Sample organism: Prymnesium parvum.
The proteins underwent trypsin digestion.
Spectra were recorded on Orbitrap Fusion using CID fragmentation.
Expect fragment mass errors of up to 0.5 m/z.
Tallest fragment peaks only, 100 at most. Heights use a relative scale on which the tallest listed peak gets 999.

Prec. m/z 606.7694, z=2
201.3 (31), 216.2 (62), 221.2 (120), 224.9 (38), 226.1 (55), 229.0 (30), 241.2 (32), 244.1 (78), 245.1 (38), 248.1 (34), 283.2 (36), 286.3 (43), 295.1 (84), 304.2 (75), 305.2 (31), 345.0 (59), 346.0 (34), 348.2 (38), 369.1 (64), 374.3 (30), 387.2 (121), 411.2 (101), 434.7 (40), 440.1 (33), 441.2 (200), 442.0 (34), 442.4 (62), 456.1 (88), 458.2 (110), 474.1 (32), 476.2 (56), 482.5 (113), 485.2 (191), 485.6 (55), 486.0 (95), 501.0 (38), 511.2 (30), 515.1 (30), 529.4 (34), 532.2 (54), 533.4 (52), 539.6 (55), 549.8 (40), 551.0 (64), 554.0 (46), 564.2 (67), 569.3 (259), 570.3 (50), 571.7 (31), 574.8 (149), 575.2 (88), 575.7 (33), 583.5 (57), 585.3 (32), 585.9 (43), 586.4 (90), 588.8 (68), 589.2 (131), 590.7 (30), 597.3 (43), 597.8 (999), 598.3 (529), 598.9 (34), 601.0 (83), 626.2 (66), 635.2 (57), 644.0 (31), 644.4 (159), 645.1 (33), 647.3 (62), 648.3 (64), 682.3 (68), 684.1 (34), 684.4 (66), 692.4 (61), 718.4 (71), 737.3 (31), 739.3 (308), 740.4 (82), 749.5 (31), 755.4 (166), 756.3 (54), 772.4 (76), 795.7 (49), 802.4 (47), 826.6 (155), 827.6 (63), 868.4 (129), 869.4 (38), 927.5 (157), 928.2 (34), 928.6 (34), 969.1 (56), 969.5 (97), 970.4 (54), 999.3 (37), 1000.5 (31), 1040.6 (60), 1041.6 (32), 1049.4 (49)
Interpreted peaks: 441.2 (y3 +M[Oxidation]M[Oxidation]K); 569.3 (y4 +Q); 682.3 (y5 +L); 739.3 (y6 +G); 868.4 (y7 +E); 969.5 (y8 +T); 485.2 (y8++); 244.1 (b2 +GW); 644.4 (b6); 772.4 (b7 +Q); 226.1 (b2-H2O); 456.1 (b4-H2O); 755.4 (b7-NH3); 216.2 (a2); 597.8 (p-H2O++); 570.3 (y4 isotope); 740.4 (y6 isotope); 756.3 (b7-NH3 isotope); 869.4 (y7 isotope); 970.4 (y8 isotope)
Interpretation: GWTEGLQM[Oxidation]M[Oxidation]K, probability 99%
Modifications: oxidation on M8 and oxidation on M9
Chemical formula: C51H81N13O17S2
Calculated mass: 1211.5315 Da
Share of listed intensity explained: 39%
Cleavages seen: 6 of 9
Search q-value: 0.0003
Species: Prymnesium parvum
Neutral mass: 1211.524 Da